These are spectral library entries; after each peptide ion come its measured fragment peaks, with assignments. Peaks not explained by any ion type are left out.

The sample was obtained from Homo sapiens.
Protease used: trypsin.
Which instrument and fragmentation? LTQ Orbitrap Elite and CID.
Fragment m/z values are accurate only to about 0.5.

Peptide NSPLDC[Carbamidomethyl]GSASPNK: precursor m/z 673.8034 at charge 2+
358.16 (11) = y3+;
359.10 (1) = y3+ isotope;
445.21 (8) = y4+;
573.45 (100) = y11++;
616.73 (8) = y12++;
820.31 (7) = y8+;
821.30 (1) = y8+ isotope;
902.40 (3) = b9+;
972.43 (2) = b10-NH3+;
1145.48 (5) = y11+;
1146.58 (3) = y11+ isotope
Match probability: 0.99